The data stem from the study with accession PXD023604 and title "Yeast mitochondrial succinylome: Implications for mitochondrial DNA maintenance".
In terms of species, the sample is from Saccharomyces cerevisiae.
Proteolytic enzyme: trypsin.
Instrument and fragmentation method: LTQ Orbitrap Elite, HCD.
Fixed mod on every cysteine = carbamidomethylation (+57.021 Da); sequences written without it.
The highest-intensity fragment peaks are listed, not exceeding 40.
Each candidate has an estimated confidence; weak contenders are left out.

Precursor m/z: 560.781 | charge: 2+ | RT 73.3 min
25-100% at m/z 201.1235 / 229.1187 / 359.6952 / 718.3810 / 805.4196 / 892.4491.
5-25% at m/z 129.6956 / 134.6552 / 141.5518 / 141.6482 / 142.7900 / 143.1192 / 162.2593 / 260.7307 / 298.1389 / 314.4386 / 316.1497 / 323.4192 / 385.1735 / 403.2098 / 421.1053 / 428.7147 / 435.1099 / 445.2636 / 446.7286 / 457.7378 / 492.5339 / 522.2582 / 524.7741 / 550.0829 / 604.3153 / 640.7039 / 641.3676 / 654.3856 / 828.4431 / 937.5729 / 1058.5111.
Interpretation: DLSSPVM[Oxidation]KK[Succinyl]
How sure: favoured
Alternative assignments: DLSSPVM[Oxidation]K[Succinyl]K (outside chance)
From protein: Carboxylic acid transporter protein homolog (JEN1, P36035); Position in protein: 562-570; Organism: Saccharomyces cerevisiae
Interpreted peaks for the first candidate: a2 at 201.1235, b2 at 229.1187, b3-H2O at 298.1389, b3 at 316.1497, y5++ at 359.6952, b4-H2O at 385.1735, y6++ at 403.2098, b8-H2O++ at 428.7147, y7++ at 446.7286, y3 at 522.2582, y5-CH4SO at 654.3856, y5 at 718.3810, y6 at 805.4196, y7-CH4SO at 828.4431, y7 at 892.4491